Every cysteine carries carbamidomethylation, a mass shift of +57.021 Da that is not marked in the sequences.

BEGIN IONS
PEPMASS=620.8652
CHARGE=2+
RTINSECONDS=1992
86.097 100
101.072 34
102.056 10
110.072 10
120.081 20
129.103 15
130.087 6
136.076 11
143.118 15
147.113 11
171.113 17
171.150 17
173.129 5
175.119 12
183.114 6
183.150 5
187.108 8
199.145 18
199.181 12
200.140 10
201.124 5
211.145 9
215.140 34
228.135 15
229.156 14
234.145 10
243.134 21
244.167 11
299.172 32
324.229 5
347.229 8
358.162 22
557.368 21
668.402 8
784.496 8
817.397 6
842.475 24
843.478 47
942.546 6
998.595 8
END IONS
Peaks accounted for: {"y1": 147.113, "y2": 234.145, "y3": 347.229, "y5": 557.368, "y7": 784.496, "y9": 998.595, "b2": 243.134, "b3": 358.162, "y1-H2O": 129.103, "y1-NH3": 130.087, "y6-NH3": 668.402, "a2": 215.140, "internal-PII": 324.229, "imm(L/I)": 86.097, "imm(Q)": 101.072, "imm(E)": 102.056}
Suggested sequence: LEDVVQPIISK 99%
Mods: none
Theoretical neutral mass: 1239.7075 Da
Intensity explained: 49%
Cleavages seen: 7 of 10

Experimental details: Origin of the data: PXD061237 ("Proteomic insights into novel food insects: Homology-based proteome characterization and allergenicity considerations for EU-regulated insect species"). Sample conditions: material: dried whole insect powder. Digested with trypsin. MS/MS acquired on Q Exactive HF.